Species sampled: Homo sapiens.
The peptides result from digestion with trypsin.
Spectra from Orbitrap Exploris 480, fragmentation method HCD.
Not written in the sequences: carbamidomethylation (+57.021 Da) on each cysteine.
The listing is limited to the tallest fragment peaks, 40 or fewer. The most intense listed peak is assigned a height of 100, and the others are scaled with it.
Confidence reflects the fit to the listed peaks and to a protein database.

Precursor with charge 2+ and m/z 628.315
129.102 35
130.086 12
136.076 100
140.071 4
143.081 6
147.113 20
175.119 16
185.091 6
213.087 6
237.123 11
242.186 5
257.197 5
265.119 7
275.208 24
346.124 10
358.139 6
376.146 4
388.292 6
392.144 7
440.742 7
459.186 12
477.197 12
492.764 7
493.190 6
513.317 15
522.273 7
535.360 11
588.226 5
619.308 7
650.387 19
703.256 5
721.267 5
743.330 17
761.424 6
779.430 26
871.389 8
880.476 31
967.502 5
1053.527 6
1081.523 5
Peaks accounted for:
  129.102 y1-H2O
  130.086 y1-NH3
  136.076 Y immonium
  147.113 y1
  185.091 a2
  213.087 b2
  237.123 TY-CO internal
  242.186 IK internal
  257.197 y2-H2O
  265.119 TY internal
  275.208 y2
  346.124 TED internal
  358.139 b3-H2O
  376.146 b3
  388.292 y3
  392.144 EDF internal
  440.742 y7^2
  459.186 b4-H2O
  477.197 b4
  493.190 TEDF internal
  522.273 y8^2
  535.360 y4
  588.226 b5-H2O
  619.308 p-H2O^2
  650.387 y5
  703.256 b6-H2O
  721.267 b6
  761.424 y6-H2O
  779.430 y6
  880.476 y7
Plausible peptides:
1) (pyro)-ETYTEDFIKK (75%)
Precursor neutral mass: 1254.615 Da